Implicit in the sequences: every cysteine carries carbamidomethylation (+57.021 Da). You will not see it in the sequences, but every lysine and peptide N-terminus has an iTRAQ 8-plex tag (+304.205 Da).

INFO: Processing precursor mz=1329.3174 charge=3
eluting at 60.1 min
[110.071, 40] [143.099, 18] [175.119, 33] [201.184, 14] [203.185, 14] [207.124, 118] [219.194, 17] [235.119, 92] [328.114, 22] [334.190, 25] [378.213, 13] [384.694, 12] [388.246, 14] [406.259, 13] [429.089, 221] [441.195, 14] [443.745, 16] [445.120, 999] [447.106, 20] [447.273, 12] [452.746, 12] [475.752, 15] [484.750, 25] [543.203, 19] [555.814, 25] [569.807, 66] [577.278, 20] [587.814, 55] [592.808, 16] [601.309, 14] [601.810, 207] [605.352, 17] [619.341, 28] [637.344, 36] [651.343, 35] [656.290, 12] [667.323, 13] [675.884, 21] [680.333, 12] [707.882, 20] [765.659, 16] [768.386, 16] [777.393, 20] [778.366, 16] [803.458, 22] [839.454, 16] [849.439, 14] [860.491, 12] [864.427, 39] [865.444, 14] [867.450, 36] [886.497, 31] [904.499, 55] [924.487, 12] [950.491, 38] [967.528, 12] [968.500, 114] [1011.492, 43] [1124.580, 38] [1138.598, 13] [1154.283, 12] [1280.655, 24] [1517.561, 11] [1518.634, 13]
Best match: TGGM[Oxidation]TVTPHVLPDDSQLDTYEQGVLFSSLCLER
Match confidence: 0.90
Calculated monoisotopic mass: 3984.9392 Da
Error: -2.2 ppm
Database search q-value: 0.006
From protein: Presequence protease, mitochondrial (Pitrm1, A0A0G2K6D5)
Location: 642-674
Residues whose order the peaks leave open: G2-T5, P8-H9, P12-Q22, G23-V24, S28-L29, C30-E32
Fragment annotation:
ion	m/z
imm(H)	110.071
y1	175.119
int PDD	328.114
int PHV	334.190
b1	406.259
int LPDD	441.195
int PHVL	447.273
int PDDSQ	543.203
y4	577.278
b9-H2O(2+)	592.808
b9(2+)	601.810
b10(2+)	651.343
int PDDSQL	656.290
b11(2+)	707.882
b5	768.386
y6	777.393
b6-CH4SO	803.458
a6	839.454
b6-H2O	849.439
y7	864.427
y7 isotope	865.444
b6	867.450
b7-CH4SO	904.499
b7-H2O	950.491
b7	968.500
y8	1011.492
y9	1124.580
y11	1280.655

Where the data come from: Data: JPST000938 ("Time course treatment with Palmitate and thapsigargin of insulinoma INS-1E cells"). Material from Rattus rattus was analysed. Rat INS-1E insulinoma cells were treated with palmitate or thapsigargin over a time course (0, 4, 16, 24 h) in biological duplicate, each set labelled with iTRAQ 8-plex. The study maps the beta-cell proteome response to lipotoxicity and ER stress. The digesting enzyme was trypsin. Spectra from LTQ Orbitrap Velos, fragmentation method HCD.